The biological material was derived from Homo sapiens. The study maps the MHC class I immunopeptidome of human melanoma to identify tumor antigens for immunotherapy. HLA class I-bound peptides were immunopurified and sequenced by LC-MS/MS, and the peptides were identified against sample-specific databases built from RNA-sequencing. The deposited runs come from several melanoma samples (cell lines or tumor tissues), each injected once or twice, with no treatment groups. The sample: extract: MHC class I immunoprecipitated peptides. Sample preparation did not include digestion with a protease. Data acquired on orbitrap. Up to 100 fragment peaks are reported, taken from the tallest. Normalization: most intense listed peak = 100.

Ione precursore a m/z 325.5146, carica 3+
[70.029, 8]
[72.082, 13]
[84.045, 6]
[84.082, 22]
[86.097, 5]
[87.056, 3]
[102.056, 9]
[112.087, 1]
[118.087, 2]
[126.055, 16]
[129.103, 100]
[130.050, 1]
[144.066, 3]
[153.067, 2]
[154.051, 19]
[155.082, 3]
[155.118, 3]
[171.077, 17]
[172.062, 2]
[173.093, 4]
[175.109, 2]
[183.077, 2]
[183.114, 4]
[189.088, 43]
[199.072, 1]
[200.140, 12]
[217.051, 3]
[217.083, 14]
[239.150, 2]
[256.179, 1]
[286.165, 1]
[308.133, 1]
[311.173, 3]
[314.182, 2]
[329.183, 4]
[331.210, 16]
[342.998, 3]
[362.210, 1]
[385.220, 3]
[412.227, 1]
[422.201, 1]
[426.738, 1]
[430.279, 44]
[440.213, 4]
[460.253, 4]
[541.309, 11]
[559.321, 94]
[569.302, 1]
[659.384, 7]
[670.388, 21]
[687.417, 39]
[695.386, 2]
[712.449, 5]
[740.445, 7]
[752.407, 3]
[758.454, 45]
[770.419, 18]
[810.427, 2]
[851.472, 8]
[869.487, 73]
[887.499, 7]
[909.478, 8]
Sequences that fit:
1. SEAKEVRGV [very high, 99%]
Formula: C40H71N13O15
Calculated mass: 973.5193 Da
Precursor error: +2.8 ppm
Intensity explained: 65%
Protein's organism: Homo sapiens
Order not shown by the fragments: none
Annotated peaks: 559.32 (y5+); 869.49 (y8-H2O+); 758.45 (y7+); 430.28 (y4+); 189.09 (a2+); 687.42 (y6+); 84.08 (imm K-NH3); 670.39 (y6-NH3+); 331.21 (y3+); 217.08 (b2+); 72.08 (imm V); 200.14 (internal AK); 541.31 (y5-H2O+); 102.06 (imm E); 887.50 (y8+); 740.45 (y7-H2O+); 84.05 (imm E-H2O); 329.18 (internal EAK); 311.17 (internal EAK-H2O); 385.22 (internal EVR); 314.18 (y3-NH3+); 175.11 (y2+); 118.09 (y1+); 199.07 (b2-H2O+); 256.18 (internal VR); 112.09 (imm R-NH3)